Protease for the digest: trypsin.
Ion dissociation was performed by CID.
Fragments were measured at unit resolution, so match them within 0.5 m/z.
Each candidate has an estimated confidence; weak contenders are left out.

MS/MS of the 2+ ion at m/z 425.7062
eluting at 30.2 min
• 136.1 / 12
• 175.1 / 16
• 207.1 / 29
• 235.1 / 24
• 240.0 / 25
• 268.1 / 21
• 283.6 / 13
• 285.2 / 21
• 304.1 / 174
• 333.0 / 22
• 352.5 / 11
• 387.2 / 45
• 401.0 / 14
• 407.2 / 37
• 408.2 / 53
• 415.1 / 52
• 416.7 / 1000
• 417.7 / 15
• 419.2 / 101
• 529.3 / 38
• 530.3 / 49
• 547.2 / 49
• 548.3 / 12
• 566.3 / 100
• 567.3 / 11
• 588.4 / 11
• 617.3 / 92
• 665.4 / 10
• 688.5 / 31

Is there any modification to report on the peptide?
No, none to report.

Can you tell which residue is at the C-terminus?
Arginine [R].

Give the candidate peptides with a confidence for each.
QGVFDER
Assignment confidence: 99%

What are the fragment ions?
175.1 y1, 304.1 y2, 419.2 y3, 566.3 y4, 285.2 b3, 547.2 b5, 268.1 b3-NH3, 415.1 b4-NH3, 529.3 b5-H2O, 530.3 b5-NH3, 416.7 p-H2O++, 567.3 y4 isotope

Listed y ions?
y1, y2, y3 and y4.

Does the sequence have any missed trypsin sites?
Zero.

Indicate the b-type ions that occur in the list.
b3 and b5.